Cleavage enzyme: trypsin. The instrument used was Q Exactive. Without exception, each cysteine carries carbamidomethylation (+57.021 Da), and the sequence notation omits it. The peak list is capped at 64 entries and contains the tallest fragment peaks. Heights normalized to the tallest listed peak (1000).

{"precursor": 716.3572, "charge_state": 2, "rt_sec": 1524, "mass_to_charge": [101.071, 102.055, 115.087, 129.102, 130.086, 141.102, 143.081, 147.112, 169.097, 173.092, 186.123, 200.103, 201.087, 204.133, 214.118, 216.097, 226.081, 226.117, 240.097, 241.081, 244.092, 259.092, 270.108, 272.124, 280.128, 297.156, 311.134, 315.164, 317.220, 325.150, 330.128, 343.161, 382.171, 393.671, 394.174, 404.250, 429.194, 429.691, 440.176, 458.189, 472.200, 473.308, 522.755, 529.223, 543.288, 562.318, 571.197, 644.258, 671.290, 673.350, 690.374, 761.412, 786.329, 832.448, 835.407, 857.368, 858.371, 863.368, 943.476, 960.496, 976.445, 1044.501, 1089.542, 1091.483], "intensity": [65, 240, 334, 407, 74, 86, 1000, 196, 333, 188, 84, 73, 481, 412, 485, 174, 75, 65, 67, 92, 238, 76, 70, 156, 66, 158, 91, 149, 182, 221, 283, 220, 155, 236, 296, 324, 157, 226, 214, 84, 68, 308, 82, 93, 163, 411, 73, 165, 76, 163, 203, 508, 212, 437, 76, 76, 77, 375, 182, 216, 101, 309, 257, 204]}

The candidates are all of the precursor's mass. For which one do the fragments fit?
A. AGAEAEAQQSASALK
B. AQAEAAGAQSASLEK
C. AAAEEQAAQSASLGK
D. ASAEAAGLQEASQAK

It's C: AAAEEQAAQSASLGK.

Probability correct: 0.99
Ions assigned: Imm-Q at 101.071 | Imm-E at 102.055 | a2 at 115.087 | y1-H2O at 129.102 | y1-NH3 at 130.086 | b2 at 143.081 | y1 at 147.112 | internal AE-CO at 173.092 | a3 at 186.123 | internal QA at 200.103 | internal AE at 201.087 | y2 at 204.133 | b3 at 214.118 | internal QS at 216.097 | internal EE-H2O at 241.081 | internal EE at 259.092 | internal AAE at 272.124 | a4 at 315.164 | y3 at 317.220 | b4-H2O at 325.150 | internal AEE at 330.128 | b4 at 343.161 | y4 at 404.250 | internal AEEQ at 458.189 | b5 at 472.200 | y6 at 562.318 | b7 at 671.290 | y7-NH3 at 673.350 | y7 at 690.374 | y8 at 761.412 | y9 at 832.448 | y10-NH3 at 943.476 | y10 at 960.496 | y11 at 1089.542